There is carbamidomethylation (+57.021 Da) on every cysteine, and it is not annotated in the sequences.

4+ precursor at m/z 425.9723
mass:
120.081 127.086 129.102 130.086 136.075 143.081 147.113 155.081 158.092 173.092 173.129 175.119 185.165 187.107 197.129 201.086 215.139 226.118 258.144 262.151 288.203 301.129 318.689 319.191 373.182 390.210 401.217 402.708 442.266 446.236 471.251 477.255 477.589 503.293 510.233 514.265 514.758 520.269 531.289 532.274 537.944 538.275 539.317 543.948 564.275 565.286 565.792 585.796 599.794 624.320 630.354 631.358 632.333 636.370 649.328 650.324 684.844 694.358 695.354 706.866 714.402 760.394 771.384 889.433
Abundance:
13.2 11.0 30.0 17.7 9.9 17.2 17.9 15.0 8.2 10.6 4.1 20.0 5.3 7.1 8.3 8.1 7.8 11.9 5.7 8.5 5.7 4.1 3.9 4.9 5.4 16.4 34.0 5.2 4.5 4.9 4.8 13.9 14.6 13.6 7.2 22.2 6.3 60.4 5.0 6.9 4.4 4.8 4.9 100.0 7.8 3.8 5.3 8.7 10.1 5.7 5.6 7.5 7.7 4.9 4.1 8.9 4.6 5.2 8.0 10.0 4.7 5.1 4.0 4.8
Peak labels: y1 +R = 175.12, y2 +S = 262.15, y3 +Q = 390.21, y4 +I = 503.29, y5 +E = 632.33, y6 +Q = 760.39, y7 +E = 889.43, y9+++ +RR = 401.22, y11+++ +LD = 477.26, y12+++ +E = 520.27, y13+++ +A = 543.95, b2 +AA = 143.08, b10++ = 599.79, y1-NH3 = 158.09, y3-NH3 = 373.18, y8-H2O++ = 514.27, y8-NH3++ = 514.76, y10-NH3++ = 650.32, y11-NH3++ = 706.87, y12-NH3++ = 771.38, internal AE-CO = 173.09, internal AE = 201.09, y11+++ iso1 = 477.59
Candidates, best first: {"AAELDRREQEIQSR": "high"}
Mods: none
Chemical formula: C68H117N25O26
Backbone bonds with an ion: 11 of 13
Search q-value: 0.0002
Protein: Secretory carrier-associated membrane protein (SCAMP2, A0A671X9Q5)
Position in protein: 93-106
Species: Sparus aurata
Neutral mass: 1699.860 Da

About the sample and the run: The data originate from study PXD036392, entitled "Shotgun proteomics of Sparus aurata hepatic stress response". Species: Sparus aurata. Sample conditions: material: liver; trial: overcrowding; time: 54 days. Peptides were produced with trypsin as the protease. The peptides were measured on Q Exactive.